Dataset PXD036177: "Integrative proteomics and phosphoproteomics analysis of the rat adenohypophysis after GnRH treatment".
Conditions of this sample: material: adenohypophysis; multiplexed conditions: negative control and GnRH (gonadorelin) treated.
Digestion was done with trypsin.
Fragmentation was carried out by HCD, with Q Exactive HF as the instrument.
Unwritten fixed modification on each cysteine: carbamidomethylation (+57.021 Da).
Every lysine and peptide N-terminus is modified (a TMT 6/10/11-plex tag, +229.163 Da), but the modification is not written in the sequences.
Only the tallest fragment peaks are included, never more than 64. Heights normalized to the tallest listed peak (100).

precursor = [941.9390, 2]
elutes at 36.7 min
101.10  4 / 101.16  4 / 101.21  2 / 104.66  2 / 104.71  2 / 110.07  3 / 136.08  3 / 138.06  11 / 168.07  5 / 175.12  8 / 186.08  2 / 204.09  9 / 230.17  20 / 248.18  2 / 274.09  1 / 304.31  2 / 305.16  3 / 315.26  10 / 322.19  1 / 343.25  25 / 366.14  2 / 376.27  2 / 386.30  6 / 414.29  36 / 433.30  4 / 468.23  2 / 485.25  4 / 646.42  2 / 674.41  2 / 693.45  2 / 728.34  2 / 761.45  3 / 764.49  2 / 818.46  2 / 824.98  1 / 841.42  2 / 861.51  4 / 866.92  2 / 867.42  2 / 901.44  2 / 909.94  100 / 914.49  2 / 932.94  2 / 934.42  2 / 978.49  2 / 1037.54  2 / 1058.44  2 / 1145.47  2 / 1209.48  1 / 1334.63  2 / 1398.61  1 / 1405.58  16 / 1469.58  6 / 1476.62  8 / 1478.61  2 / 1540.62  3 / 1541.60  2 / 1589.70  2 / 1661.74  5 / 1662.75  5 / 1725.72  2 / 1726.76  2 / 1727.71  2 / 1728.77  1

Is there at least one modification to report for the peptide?
Yes; oxidation on M9.

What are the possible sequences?
LAPYSGCSM(+15.99)GEYFR (prob. 99%)

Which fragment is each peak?
175.12 → y1
322.19 → y2
485.25 → y3
1209.48 → y10
1469.58 → y12
1540.62 → y13
343.25 → b1
414.29 → b2
674.41 → b4
761.45 → b5
818.46 → b6
978.49 → b7
1398.61 → b11
305.16 → y2-NH3
468.23 → y3-NH3
1058.44 → y9-CH4SO
1145.47 → y10-CH4SO
1405.58 → y12-CH4SO
1476.62 → y13-CH4SO
1334.63 → b11-CH4SO
315.26 → a1
386.30 → a2
646.42 → a4
909.94 → parent-CH4SO++
932.94 → parent-H2O++
136.08 → imm(Y)
230.17 → tag ion

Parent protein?
ATP synthase F(1) complex subunit alpha, mitochondrial (Atp5f1a, P15999), residues 288 to 301 (not unique: other genes encoding it, 1).

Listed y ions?
y1, y2, y3, y10, y12 and y13.